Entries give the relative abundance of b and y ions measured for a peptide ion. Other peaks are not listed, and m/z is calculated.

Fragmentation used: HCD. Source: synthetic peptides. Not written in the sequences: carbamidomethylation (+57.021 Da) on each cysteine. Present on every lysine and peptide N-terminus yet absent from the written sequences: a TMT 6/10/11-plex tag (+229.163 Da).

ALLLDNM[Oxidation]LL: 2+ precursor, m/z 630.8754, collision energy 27
245.186 [68.7%] [y(2)+]
392.221 [12.5%] [y(3)+]
414.291 [12.5%] [b(2)+]
527.375 [56.3%] [b(3)+]
640.460 [75.0%] [b(4)+]
755.486 [56.3%] [b(5)+]
869.529 [100.0%] [b(6)+]
1016.565 [100.0%] [b(7)+]

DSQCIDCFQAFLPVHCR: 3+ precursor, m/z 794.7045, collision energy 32
175.119 [38.0%] [y(1)+]
236.608 [2.0%] [y(3)++]
334.668 [19.0%] [y(5)++]
335.150 [6.0%] [y(2)+]
345.197 [3.0%] [b(1)+]
391.211 [5.0%] [y(6)++]
432.229 [3.0%] [b(2)+]
464.745 [1.0%] [y(7)++]
472.209 [15.0%] [y(3)+]
500.263 [1.0%] [y(8)++]
560.288 [21.0%] [b(3)+]
564.293 [2.0%] [y(9)++]
571.277 [6.0%] [y(4)+]
668.330 [100.0%] [y(5)+]
720.318 [37.0%] [b(4)+]
781.414 [29.0%] [y(6)+]
833.402 [31.0%] [b(5)+]
928.482 [57.0%] [y(7)+]
948.429 [39.0%] [b(6)+]
999.519 [42.0%] [y(8)+]
1019.458 [2.0%] [y(16)++]
1108.460 [29.0%] [b(7)+]
1127.578 [16.0%] [y(9)+]
1255.528 [11.0%] [b(8)+]
1274.646 [5.0%] [y(10)+]
1383.587 [3.0%] [b(9)+]
1454.624 [4.0%] [b(10)+]
1549.704 [2.0%] [y(12)+]
1601.693 [2.0%] [b(11)+]

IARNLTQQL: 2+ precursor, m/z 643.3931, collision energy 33
132.102 [2.0%] [y(1)+]
260.160 [14.0%] [y(2)+]
342.721 [8.0%] [b(4)++]
343.254 [14.0%] [b(1)+]
388.219 [4.0%] [y(3)+]
399.263 [6.0%] [b(5)++]
414.291 [4.0%] [b(2)+]
449.787 [10.0%] [b(6)++]
489.267 [2.0%] [y(4)+]
513.817 [33.0%] [b(7)++]
570.393 [4.0%] [b(3)+]
577.846 [100.0%] [b(8)++]
684.435 [2.0%] [b(4)+]
797.519 [5.0%] [b(5)+]
872.495 [2.0%] [y(7)+]
898.567 [7.0%] [b(6)+]
943.532 [14.0%] [y(8)+]
1026.626 [12.0%] [b(7)+]

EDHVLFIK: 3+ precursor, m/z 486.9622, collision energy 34
306.153 [100.0%] [b(3)++]
355.687 [50.0%] [b(4)++]
359.213 [2.0%] [b(1)+]
376.276 [42.0%] [y(1)+]
412.229 [16.0%] [b(5)++]
474.240 [23.0%] [b(2)+]
485.763 [3.0%] [b(6)++]
489.360 [33.0%] [y(2)+]
611.299 [51.0%] [b(3)+]
636.428 [35.0%] [y(3)+]
710.367 [6.0%] [b(4)+]
749.512 [16.0%] [y(4)+]
823.451 [1.0%] [b(5)+]

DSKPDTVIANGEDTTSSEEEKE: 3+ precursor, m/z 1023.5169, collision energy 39
148.060 [2.0%] [y(1)+]
345.197 [26.0%] [b(1)+]
395.247 [9.0%] [b(3)++]
432.229 [5.0%] [b(2)+]
501.287 [100.0%] [b(5)++]
505.318 [17.0%] [y(2)+]
551.811 [45.0%] [b(6)++]
601.345 [39.0%] [b(7)++]
634.361 [12.0%] [y(3)+]
657.887 [18.0%] [b(8)++]
693.406 [11.0%] [b(9)++]
750.427 [6.0%] [b(10)++]
763.404 [13.0%] [y(4)+]
789.487 [8.0%] [b(3)+]
843.459 [3.0%] [b(12)++]
892.446 [7.0%] [y(5)+]
900.973 [4.0%] [b(13)++]
979.478 [8.0%] [y(6)+]
1001.567 [10.0%] [b(5)+]
1066.510 [8.0%] [y(7)+]
1102.615 [6.0%] [b(6)+]
1167.558 [5.0%] [y(8)+]
1201.683 [5.0%] [b(7)+]
1268.605 [5.0%] [y(9)+]
1383.632 [4.0%] [y(10)+]

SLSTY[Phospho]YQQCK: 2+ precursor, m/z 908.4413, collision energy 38
317.202 [100.0%] [b(1)+]
376.276 [87.0%] [y(1)+]
430.286 [65.0%] [b(2)+]
517.318 [44.0%] [b(3)+]
536.306 [69.0%] [y(2)+]
618.366 [30.0%] [b(4)+]
664.365 [44.0%] [y(3)+]
792.424 [28.0%] [y(4)+]
861.396 [26.0%] [b(5)+]
955.487 [24.0%] [y(5)+]
1024.459 [15.0%] [b(6)+]
1152.518 [16.0%] [b(7)+]
1280.576 [11.0%] [b(8)+]
1299.564 [10.0%] [y(7)+]
1386.596 [17.0%] [y(8)+]
1499.680 [8.0%] [y(9)+]

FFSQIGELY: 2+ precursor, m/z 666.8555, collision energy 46
182.081 [18.0%] [y(1)+]
295.165 [6.0%] [y(2)+]
377.239 [70.0%] [b(1)+]
524.307 [61.0%] [b(2)+]
611.339 [72.0%] [b(3)+]
739.398 [100.0%] [b(4)+]
852.482 [11.0%] [b(5)+]
909.503 [18.0%] [b(6)+]
1038.546 [4.0%] [b(7)+]

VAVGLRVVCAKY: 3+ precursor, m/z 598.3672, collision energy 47
182.081 [6.0%] [y(1)+]
329.239 [56.0%] [b(1)+]
400.276 [75.0%] [b(2)+]
413.279 [15.0%] [b(6)++]
499.344 [56.0%] [b(3)+]
539.339 [29.0%] [y(2)+]
556.366 [100.0%] [b(4)+]
592.363 [5.0%] [b(9)++]
610.376 [26.0%] [y(3)+]
647.879 [3.0%] [y(9)++]
669.450 [30.0%] [b(5)+]
697.413 [5.0%] [y(10)++]
732.932 [7.0%] [y(11)++]
770.407 [42.0%] [y(4)+]
869.475 [23.0%] [y(5)+]
968.544 [14.0%] [y(6)+]

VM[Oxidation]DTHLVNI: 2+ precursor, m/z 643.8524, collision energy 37
132.102 [2.0%] [y(1)+]
246.145 [7.0%] [y(2)+]
329.239 [4.0%] [b(1)+]
415.207 [100.0%] [b(5)++]
471.749 [22.0%] [b(6)++]
476.274 [2.0%] [b(2)+]
521.284 [5.0%] [b(7)++]
578.305 [3.0%] [b(8)++]
591.301 [20.0%] [b(3)+]
692.349 [35.0%] [b(4)+]
829.408 [20.0%] [b(5)+]
942.492 [2.0%] [b(6)+]

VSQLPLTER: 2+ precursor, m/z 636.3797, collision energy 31
175.119 [48.0%] [y(1)+]
304.162 [3.0%] [y(2)+]
329.239 [30.0%] [b(1)+]
405.209 [4.0%] [y(3)+]
416.271 [10.0%] [b(2)+]
518.293 [2.0%] [y(4)+]
544.329 [50.0%] [b(3)+]
615.346 [38.0%] [y(5)+]
657.413 [100.0%] [b(4)+]
728.430 [13.0%] [y(6)+]
754.466 [5.0%] [b(5)+]
856.489 [10.0%] [y(7)+]
867.550 [22.0%] [b(6)+]
943.521 [76.0%] [y(8)+]
968.598 [10.0%] [b(7)+]
1097.640 [22.0%] [b(8)+]

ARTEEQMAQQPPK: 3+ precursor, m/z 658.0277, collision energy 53
229.158 [5.0%] [b(2)++]
237.168 [7.0%] [y(2)++]
285.694 [3.0%] [y(3)++]
301.207 [11.0%] [b(1)+]
344.203 [19.0%] [b(4)++]
376.276 [86.0%] [y(1)+]
408.724 [32.0%] [b(5)++]
457.308 [7.0%] [b(2)+]
472.754 [35.0%] [b(6)++]
473.328 [100.0%] [y(2)+]
538.274 [9.0%] [b(7)++]
558.356 [2.0%] [b(3)+]
570.381 [16.0%] [y(3)+]
573.792 [4.0%] [b(8)++]
687.399 [9.0%] [b(4)+]
816.441 [25.0%] [b(5)+]
944.500 [13.0%] [b(6)+]
1075.540 [4.0%] [b(7)+]

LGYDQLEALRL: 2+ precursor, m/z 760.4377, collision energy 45
132.102 [3.0%] [y(1)+]
288.203 [20.0%] [y(2)+]
343.254 [36.0%] [b(1)+]
400.276 [33.0%] [b(2)+]
401.287 [8.0%] [y(3)+]
472.324 [30.0%] [y(4)+]
563.339 [33.0%] [b(3)+]
601.367 [11.0%] [y(5)+]
678.366 [100.0%] [b(4)+]
714.451 [5.0%] [y(6)+]
806.425 [75.0%] [b(5)+]
842.509 [27.0%] [y(7)+]
919.509 [18.0%] [b(6)+]
957.536 [3.0%] [y(8)+]
1048.551 [18.0%] [b(7)+]
1119.588 [5.0%] [b(8)+]
1120.600 [3.0%] [y(9)+]
1177.621 [11.0%] [y(10)+]
1232.672 [4.0%] [b(9)+]

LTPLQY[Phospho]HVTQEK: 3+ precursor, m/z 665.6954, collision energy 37
343.254 [20.0%] [b(1)+]
376.276 [41.0%] [y(1)+]
444.302 [41.0%] [b(2)+]
485.780 [7.0%] [y(6)++]
505.318 [27.0%] [y(2)+]
581.797 [41.0%] [b(7)++]
607.294 [9.0%] [y(7)++]
631.331 [10.0%] [b(8)++]
633.377 [35.0%] [y(3)+]
654.439 [32.0%] [b(4)+]
681.855 [3.0%] [b(9)++]
734.425 [100.0%] [y(4)+]
745.884 [3.0%] [b(10)++]
776.392 [11.0%] [y(10)++]
782.497 [40.0%] [b(5)+]
810.405 [3.0%] [b(11)++]
826.916 [3.0%] [y(11)++]
833.493 [31.0%] [y(5)+]
970.552 [8.0%] [y(6)+]
1025.527 [30.0%] [b(6)+]
1162.586 [3.0%] [b(7)+]

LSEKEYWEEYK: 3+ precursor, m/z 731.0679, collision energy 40
343.254 [42.0%] [b(1)+]
376.276 [100.0%] [y(1)+]
430.286 [17.0%] [b(2)+]
523.318 [72.0%] [b(5)++]
539.339 [66.0%] [y(2)+]
559.329 [33.0%] [b(3)+]
604.850 [41.0%] [b(6)++]
668.382 [45.0%] [y(3)+]
697.890 [21.0%] [b(7)++]
762.411 [34.0%] [b(8)++]
797.424 [47.0%] [y(4)+]
816.937 [14.0%] [y(8)++]
826.932 [25.0%] [b(9)++]
924.975 [23.0%] [y(10)++]
983.504 [51.0%] [y(5)+]
1146.567 [37.0%] [y(6)+]
1208.693 [16.0%] [b(6)+]
1275.609 [13.0%] [y(7)+]